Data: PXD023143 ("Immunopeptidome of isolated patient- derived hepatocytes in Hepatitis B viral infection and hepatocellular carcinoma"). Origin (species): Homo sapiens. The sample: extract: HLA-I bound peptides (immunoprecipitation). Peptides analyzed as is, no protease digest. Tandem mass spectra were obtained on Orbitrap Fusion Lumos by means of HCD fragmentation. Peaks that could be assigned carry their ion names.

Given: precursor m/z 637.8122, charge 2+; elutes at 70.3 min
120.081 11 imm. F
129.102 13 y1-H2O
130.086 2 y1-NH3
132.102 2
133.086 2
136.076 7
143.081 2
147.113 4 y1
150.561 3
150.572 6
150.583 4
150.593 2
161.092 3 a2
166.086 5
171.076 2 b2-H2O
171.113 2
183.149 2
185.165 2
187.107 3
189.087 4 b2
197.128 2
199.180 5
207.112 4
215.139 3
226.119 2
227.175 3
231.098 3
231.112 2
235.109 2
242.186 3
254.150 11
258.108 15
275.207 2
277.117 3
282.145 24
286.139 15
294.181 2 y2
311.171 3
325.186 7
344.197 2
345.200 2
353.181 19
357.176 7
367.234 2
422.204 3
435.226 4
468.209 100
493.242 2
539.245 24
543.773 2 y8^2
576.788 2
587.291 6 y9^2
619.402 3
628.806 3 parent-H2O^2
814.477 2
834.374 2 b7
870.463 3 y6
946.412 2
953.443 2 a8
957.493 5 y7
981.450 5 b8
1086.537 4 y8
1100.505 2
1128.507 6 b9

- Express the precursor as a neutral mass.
  Taking the proton mass 1.00728 off the m/z and then multiplying by 2 gives 1273.610 Da.

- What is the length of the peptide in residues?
  The peptide has 10 residues.

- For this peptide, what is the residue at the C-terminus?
  Residue: lysine (K).

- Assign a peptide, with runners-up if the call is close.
  TSESWRSFFK
Probability correct: 99%